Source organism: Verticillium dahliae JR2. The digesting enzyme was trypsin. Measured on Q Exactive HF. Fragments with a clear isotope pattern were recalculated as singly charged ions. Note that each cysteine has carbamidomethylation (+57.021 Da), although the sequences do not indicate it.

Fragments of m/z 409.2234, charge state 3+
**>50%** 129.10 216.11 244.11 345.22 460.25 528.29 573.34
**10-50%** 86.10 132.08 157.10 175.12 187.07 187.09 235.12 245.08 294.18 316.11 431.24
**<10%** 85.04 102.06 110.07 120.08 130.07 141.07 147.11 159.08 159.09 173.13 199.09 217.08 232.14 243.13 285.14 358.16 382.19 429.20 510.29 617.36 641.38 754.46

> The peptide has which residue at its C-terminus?
K, lysine.

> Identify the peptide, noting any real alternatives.
1. GVADELIPHFK	0.99

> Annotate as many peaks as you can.
86.10 -> imm. L/I | 102.06 -> imm. E | 110.07 -> imm. H | 120.08 -> imm. F | 129.10 -> a2 | 147.11 -> y1 | 157.10 -> b2 | 294.18 -> y2 | 316.11 -> internal ADE | 358.16 -> internal DEL | 382.19 -> internal PHF | 429.20 -> internal ADEL | 431.24 -> y3 | 510.29 -> y4-18 | 528.29 -> y4 | 641.38 -> y5 | 754.46 -> y6